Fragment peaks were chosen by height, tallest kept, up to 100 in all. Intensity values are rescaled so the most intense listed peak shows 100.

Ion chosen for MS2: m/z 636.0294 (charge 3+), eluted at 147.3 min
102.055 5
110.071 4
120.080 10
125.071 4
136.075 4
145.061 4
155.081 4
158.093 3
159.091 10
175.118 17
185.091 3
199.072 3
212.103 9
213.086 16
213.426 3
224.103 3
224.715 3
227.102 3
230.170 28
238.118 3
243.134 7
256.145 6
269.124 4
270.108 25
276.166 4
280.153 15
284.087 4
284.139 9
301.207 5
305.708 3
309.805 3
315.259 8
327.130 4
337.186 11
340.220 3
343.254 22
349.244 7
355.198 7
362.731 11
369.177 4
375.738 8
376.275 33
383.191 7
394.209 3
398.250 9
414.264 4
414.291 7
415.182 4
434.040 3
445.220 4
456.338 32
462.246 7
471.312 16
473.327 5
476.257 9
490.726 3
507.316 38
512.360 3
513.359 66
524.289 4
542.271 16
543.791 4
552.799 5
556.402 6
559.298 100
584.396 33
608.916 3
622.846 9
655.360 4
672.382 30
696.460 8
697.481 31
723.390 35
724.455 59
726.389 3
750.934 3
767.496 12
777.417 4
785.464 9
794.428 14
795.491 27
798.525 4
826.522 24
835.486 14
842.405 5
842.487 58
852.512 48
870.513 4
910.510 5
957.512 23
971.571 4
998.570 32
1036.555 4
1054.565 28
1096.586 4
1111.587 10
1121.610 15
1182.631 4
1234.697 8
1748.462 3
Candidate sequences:
#1 (+229.16)-LLGPNAGPDGLIPWTR - 99%
PTMs: a TMT 6/10/11-plex tag on the N-terminus
Molecular formula: C85[13C]4H141N22[15N]O23
Calculated monoisotopic mass: 1905.0675 Da
Mass error: -0.6 ppm
Backbone bonds with an ion: 14 of 15
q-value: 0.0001
From protein: Signal transducer and activator of transcription (STAT1, A0ABI7ZKF4)
Location: 661-676
Measured neutral mass: 1905.066 Da
Stretches of unproven order: P4-N5
Interpreted peaks:
155.081: GP internal
158.093: y1-NH3
159.091: W immonium
175.118: y1
185.091: PD-CO internal
212.103: PN internal
213.086: PD internal
230.170: cleaved tag
256.145: PW-CO internal
269.124: GPN internal
270.108: GPD internal
276.166: y2
280.153: y4++
284.139: PW internal
315.259: a1
327.130: GPDG internal
343.254: b1
383.191: PDGL internal
445.220: y3-NH3
456.338: b2
462.246: y3
513.359: b3
542.271: y4-NH3
559.298: y4
655.360: y5-NH3
672.382: y5
696.460: a5
724.455: b5
767.496: a6
785.464: y6
795.491: b6
835.486: b7-NH3
842.487: y7
852.512: b7
957.512: y8
1036.555: y9-H2O
1054.565: y9
1111.587: y10
1121.610: b10
1182.631: y11
1234.697: b11

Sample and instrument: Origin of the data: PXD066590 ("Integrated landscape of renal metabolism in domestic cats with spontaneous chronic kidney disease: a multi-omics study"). Sample from Felis catus. Conditions of this sample: material: kidney medulla. Proteins were proteolysed with trypsin. For these measurements the instrument was Orbitrap Fusion Lumos.